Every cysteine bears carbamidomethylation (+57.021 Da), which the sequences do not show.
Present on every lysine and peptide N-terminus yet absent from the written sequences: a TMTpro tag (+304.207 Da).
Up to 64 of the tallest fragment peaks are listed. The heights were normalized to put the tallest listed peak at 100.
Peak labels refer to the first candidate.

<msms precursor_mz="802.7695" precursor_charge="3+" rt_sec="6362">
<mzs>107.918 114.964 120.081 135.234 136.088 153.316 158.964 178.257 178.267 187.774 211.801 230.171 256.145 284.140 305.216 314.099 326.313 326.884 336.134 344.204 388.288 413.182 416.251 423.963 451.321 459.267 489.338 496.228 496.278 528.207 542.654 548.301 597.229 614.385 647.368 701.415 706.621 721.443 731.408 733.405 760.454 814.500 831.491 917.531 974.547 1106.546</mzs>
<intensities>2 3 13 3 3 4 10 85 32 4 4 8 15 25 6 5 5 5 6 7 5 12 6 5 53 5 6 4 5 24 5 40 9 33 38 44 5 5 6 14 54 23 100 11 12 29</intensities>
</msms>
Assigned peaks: 120.08: imm F, 256.15: int. PW-CO, 284.14: int. PW, 305.22: intact tag, 413.18: int. PWE, 451.32: y1, 528.21: int. PWED, 548.30: b3, 614.39: y2, 647.37: b4, 701.42: y3, 760.45: b5, 814.50: y4, 831.49: b6
Call: GADVLAPWEDSFLSYK
Reliability: 0.99
Modified residues: only the fixed ones; Formula: C100[13C]14H170N20[15N]4O32; Theoretical neutral mass: 2405.2764 Da; Error: +4.3 ppm; Intensity explained: 60%; Backbone bonds with an ion: 8 of 15; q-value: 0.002; Taxon: Mus musculus; Neutral mass: 2405.287 Da; Residues whose order the peaks leave open: G1-D3, P7-F12

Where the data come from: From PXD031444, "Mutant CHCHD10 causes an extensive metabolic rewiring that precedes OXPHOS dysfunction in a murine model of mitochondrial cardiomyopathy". Sample species: Mus musculus. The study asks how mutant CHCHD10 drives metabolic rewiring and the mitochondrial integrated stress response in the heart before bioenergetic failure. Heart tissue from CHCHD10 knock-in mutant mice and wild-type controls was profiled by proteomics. Conditions of this sample: material: heart. Protease used: trypsin. Acquired on Orbitrap Fusion Lumos with HCD.